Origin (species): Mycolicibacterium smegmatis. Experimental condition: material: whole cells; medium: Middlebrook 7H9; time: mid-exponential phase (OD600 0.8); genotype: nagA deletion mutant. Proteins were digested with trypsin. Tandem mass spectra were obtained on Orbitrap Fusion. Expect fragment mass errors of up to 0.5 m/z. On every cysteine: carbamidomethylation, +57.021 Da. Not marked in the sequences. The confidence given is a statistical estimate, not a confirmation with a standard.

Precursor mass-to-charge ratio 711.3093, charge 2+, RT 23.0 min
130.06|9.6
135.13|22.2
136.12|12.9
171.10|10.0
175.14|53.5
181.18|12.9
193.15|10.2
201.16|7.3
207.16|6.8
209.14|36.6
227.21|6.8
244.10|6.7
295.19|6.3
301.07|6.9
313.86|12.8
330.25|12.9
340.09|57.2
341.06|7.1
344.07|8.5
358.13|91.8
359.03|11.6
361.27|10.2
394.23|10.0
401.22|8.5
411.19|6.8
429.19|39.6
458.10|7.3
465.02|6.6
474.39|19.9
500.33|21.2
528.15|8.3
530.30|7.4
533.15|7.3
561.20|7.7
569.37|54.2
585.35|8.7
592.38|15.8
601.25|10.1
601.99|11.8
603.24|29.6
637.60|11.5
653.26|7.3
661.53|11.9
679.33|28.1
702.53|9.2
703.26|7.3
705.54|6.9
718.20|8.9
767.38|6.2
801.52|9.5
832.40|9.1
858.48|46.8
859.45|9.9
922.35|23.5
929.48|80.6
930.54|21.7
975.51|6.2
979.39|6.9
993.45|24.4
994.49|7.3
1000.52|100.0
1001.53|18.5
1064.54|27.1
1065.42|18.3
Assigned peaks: 358.13 [b3] | 340.09 [b3-18] | 175.14 [y1] | 429.19 [b4] | 603.24 [y5] | 1064.54 [y10] | 993.45 [y9] | 922.35 [y8] | 500.33 [b5] | 474.39 [y4] | 1065.42 [y10 M+1] | 330.25 [a3] | 359.03 [b3 M+1] | 361.27 [y3] | 193.15 [a2] | 601.25 [y11(2+)] | 702.53 [precursor-18(2+)] | 718.20 [y6] | 585.35 [y5-18] | 401.22 [a4] | 994.49 [y9 M+1] | 411.19 [b4-18] | 975.51 [y9-18]
ID: GYHAAGM(ox)DEIADR (prob. 0.99)
Chemical formula: C58H88N18O22S
Theoretical neutral mass: 1420.6041 Da
Matched intensity: 43%
Bond coverage: 9 of 12
Taxon: Mycolicibacterium smegmatis
Neutral mass: 1420.604 Da
Order not shown by the fragments: G1-Y2, G6-M7, A11-D12